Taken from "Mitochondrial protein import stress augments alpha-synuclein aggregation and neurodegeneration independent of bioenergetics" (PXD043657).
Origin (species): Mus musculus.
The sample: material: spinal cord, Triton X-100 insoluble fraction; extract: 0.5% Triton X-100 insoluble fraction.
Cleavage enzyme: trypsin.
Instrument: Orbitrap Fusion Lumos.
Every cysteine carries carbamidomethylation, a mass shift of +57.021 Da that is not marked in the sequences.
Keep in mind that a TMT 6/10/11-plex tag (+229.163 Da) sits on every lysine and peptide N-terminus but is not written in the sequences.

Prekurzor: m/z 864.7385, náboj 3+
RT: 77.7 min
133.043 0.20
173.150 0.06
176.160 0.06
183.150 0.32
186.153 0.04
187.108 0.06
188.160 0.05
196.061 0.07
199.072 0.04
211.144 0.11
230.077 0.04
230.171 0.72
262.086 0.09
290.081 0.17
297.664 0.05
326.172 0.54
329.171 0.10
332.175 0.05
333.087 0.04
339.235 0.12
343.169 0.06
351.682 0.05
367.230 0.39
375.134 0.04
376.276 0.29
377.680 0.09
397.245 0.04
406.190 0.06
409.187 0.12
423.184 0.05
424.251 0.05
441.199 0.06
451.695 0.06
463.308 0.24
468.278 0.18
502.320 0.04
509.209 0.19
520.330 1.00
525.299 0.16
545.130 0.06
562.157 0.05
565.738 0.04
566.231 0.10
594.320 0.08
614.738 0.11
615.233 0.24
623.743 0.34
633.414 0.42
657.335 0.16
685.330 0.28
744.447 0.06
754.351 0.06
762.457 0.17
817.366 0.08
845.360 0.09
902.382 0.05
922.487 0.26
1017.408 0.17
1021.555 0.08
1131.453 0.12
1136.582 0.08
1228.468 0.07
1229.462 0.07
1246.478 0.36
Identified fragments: 376.276 = y1 +K; 463.308 = y2 +S; 520.330 = y3 +G; 633.414 = y4 +I; 762.457 = y5 +E; 922.487 = y6 +C; 1021.555 = y7 +V; 1136.582 = y8 +D; 367.230 = b1 +H; 468.278 = b2 +T; 525.299 = b3 +G; 685.330 = b4 +C; 343.169 = b4 2+; 845.360 = b5 +C; 423.184 = b5 2+; 902.382 = b6 +G; 451.695 = b6 2+; 1017.408 = b7 +D; 509.209 = b7 2+; 1131.453 = b8 +N; 566.231 = b8 2+; 1246.478 = b9 +D; 623.743 = b9 2+; 502.320 = y3-H2O; 744.447 = y5-H2O; 1228.468 = b9-H2O; 1229.462 = b9-NH3; 614.738 = b9-H2O 2+; 615.233 = b9-NH3 2+; 339.235 = a1; 657.335 = a4; 817.366 = a5; 183.150 = int. PI-CO; 211.144 = int. PI; 230.077 = int. DN; 262.086 = int. CE-CO; 290.081 = int. CE; 326.172 = int. DPI; 333.087 = int. CGD; 375.134 = int. DVC; 441.199 = int. DPID; 133.043 = imm(C(cam)); 230.171 = intact tag
Putative peptide: HTGCCGDNDPIDVCEIGSK
Certainty: very strong, 99%
Bond coverage: 17 of 18
Measured neutral mass: 2591.194 Da
Order taken from the database: P10-I11